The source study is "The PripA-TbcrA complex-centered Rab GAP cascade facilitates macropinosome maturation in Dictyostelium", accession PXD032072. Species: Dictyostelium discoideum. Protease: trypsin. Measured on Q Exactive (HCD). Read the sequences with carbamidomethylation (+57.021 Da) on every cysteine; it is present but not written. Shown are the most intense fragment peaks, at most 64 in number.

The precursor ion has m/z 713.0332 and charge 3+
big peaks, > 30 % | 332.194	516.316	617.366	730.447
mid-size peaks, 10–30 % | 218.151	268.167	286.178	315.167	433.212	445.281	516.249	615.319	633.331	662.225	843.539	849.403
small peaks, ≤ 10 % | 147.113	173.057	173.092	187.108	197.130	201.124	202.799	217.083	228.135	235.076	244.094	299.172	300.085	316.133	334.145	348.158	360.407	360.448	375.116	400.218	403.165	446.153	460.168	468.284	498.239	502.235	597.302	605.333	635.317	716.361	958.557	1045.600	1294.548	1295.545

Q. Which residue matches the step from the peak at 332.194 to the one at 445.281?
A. Gap 113.087: leucine or isoleucine (L/I), residue mass 113.084.

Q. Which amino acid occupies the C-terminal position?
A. Lysine (K).

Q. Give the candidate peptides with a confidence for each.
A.
1) VSVM(ox)SITDAGDSDILTALNAK (prob. 99%)

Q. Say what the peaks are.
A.
147.113	y1
173.057	GD internal
173.092	TA internal
187.108	b2
201.124	y2-NH3
217.083	TD internal
218.151	y2
228.135	LN internal
235.076	M(ox)S internal
244.094	DAG internal
268.167	b3-H2O
286.178	b3
299.172	ALN internal
315.167	y3-NH3
316.133	SVM(ox)-H2O internal
332.194	y3
334.145	SVM(ox) internal
348.158	M(ox)SI internal
375.116	GDSD internal
400.218	TALN internal
433.212	b4
445.281	y4
502.235	b5-H2O
516.316	y5
605.333	a6
615.319	b6-H2O
617.366	y6
633.331	b6
716.361	b7-H2O
730.447	y7
843.539	y8
849.403	b8
958.557	y9
1045.600	y10
1294.548	b13
1295.545	b13 M+1